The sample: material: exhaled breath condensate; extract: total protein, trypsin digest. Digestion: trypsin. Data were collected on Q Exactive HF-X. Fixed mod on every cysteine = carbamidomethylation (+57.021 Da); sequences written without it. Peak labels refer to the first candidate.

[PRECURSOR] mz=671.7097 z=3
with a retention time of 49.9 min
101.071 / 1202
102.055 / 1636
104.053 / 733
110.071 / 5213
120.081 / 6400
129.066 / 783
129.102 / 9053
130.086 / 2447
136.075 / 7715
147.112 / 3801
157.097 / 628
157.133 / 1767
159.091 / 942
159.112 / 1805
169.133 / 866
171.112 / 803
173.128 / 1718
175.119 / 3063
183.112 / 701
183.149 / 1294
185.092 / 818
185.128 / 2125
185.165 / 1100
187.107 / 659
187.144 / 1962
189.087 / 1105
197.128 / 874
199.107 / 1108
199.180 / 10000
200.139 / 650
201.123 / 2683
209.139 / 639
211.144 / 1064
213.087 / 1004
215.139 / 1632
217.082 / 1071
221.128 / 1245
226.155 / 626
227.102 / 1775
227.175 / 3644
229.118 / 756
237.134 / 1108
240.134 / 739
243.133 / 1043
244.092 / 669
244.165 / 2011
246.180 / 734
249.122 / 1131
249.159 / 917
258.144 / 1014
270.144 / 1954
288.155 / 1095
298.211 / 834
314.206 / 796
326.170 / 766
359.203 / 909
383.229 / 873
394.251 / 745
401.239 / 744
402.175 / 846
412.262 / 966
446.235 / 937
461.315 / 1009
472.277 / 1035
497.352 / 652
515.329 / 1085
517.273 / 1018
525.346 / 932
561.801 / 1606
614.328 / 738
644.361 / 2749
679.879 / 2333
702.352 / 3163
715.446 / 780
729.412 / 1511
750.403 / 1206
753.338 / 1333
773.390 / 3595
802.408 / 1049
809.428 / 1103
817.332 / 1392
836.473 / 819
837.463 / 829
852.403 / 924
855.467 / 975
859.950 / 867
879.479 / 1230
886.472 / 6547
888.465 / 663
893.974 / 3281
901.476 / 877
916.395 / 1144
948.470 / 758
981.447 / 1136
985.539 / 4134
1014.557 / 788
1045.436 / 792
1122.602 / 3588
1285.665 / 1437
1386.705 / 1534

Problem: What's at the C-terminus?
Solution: Residue: arginine (R).

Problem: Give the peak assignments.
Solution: 175.12 (y(1)+ +R); 359.20 (y(3)+ +PS); 446.24 (y(4)+ +S); 517.27 (y(5)+ +A); 702.35 (y(7)+ +GQ); 773.39 (y(8)+ +A); 886.47 (y(9)+ +I); 985.54 (y(10)+ +V); 1122.60 (y(11)+ +H); 561.80 (y(11)++); 1285.67 (y(12)+ +Y); 1386.71 (y(13)+ +T); 750.40 (y(14)++ +L); 893.97 (y(17)++ +SSI); 227.18 (b(2)+ +LL); 314.21 (b(3)+ +S); 401.24 (b(4)+ +S); 383.23 (b(4)-H2O+); 199.18 (a(2)+); 270.14 (internal LSS-H2O); 288.16 (internal LSS); 402.18 (internal TYH); 101.07 (Imm-Q); 110.07 (Imm-H); 136.08 (Imm-Y)

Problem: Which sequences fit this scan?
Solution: LLSSILTYHVIAGQASPSR (99%)

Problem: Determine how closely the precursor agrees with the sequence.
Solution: The expected m/z is 671.7091, making the error +0.9 ppm.

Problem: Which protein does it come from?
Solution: Cell surface glycolipoprotein MPT83 (mpt83, P9WNF3, Mycobacterium tuberculosis), residues 149 to 167.

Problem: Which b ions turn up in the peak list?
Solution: b2, b3 and b4.